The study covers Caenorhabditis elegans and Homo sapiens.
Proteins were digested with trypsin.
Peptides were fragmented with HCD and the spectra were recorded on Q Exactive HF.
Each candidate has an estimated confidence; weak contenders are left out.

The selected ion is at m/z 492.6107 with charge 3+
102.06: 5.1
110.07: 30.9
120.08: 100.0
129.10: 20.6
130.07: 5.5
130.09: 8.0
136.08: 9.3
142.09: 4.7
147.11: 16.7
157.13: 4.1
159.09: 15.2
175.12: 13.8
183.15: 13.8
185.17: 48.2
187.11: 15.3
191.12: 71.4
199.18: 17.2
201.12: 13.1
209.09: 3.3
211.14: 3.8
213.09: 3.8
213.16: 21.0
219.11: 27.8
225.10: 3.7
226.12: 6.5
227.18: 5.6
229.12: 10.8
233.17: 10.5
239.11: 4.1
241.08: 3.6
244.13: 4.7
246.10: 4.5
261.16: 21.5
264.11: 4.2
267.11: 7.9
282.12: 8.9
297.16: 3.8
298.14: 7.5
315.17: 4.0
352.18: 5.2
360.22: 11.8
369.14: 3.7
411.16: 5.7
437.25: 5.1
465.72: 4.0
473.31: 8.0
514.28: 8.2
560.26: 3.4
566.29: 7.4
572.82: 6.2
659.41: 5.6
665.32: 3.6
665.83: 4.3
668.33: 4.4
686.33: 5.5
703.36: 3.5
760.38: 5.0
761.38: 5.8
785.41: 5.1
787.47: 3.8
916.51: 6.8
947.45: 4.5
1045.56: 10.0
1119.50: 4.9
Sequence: AFLVEEQK(cm)IVNK (prob. 0.75)
Explained peaks:
102.06: immonium E
120.08: immonium F
129.10: y1-H2O
130.09: y1-NH3
147.11: y1
185.17: LV-CO internal
191.12: a2
201.12: VE-CO internal
213.16: LV internal
219.11: b2
229.12: VE internal
244.13: y2-NH3
261.16: y2
315.17: QK(cm) internal
360.22: y3
473.31: y4
514.28: y8-H2O 2+
572.82: y9 2+
659.41: y5
787.47: y6
916.51: y7
1045.56: y8